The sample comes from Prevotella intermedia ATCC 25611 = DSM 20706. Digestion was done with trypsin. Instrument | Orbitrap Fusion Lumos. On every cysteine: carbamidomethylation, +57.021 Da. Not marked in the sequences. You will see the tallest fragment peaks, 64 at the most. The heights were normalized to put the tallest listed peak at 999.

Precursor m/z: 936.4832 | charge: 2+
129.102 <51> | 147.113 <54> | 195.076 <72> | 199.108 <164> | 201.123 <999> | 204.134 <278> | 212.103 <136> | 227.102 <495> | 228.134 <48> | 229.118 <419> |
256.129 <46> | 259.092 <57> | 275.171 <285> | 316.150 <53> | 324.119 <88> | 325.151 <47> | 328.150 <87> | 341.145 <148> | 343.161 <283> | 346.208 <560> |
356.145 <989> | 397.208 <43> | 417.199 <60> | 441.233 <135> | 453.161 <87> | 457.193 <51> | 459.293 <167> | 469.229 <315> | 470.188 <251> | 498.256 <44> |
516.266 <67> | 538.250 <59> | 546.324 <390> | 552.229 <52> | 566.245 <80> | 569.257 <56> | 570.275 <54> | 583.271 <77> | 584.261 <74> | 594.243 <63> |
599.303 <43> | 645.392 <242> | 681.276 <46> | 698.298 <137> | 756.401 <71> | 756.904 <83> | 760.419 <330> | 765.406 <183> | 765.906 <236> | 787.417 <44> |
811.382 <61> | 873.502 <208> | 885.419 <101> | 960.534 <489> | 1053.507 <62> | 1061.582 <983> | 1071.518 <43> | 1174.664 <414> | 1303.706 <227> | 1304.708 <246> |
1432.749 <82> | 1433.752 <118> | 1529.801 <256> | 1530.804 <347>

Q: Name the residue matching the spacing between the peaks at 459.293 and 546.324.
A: They sit 87.031 apart, and that matches serine (S) (residue mass 87.032).

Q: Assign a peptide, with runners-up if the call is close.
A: DINPEEITSLDVSIAAGK (confidence 99%)

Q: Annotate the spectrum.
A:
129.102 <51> y1-H2O | 147.113 <54> y1 | 195.076 <72> unassigned | 199.108 <164> int PE-CO | 201.123 <999> a2 | 204.134 <278> y2 | 212.103 <136> int NP | 227.102 <495> int PE | 228.134 <48> int IN | 229.118 <419> b2 |
256.129 <46> unassigned | 259.092 <57> int EE | 275.171 <285> y3 | 316.150 <53> int SLD | 324.119 <88> unassigned | 325.151 <47> b3-H2O | 328.150 <87> unassigned | 341.145 <148> int NPE | 343.161 <283> b3 | 346.208 <560> y4 |
356.145 <989> int PEE | 397.208 <43> unassigned | 417.199 <60> int TSLD | 441.233 <135> unassigned | 453.161 <87> unassigned | 457.193 <51> unassigned | 459.293 <167> y5 | 469.229 <315> int PEEI | 470.188 <251> int NPEE | 498.256 <44> unassigned |
516.266 <67> unassigned | 538.250 <59> unassigned | 546.324 <390> y6 | 552.229 <52> b5-NH3 | 566.245 <80> unassigned | 569.257 <56> b5 | 570.275 <54> int PEEIT | 583.271 <77> unassigned | 584.261 <74> unassigned | 594.243 <63> unassigned |
599.303 <43> unassigned | 645.392 <242> y7 | 681.276 <46> b6-NH3 | 698.298 <137> b6 | 756.401 <71> y15-H2O^2 | 756.904 <83> y15-H2O^2 M+1 | 760.419 <330> y8 | 765.406 <183> y15^2 | 765.906 <236> y15^2 M+1 | 787.417 <44> unassigned |
811.382 <61> b7 | 873.502 <208> y9 | 885.419 <101> unassigned | 960.534 <489> y10 | 1053.507 <62> unassigned | 1061.582 <983> y11 | 1071.518 <43> unassigned | 1174.664 <414> y12 | 1303.706 <227> y13 | 1304.708 <246> y13 M+1 |
1432.749 <82> y14 | 1433.752 <118> y14 M+1 | 1529.801 <256> y15 | 1530.804 <347> y15 M+1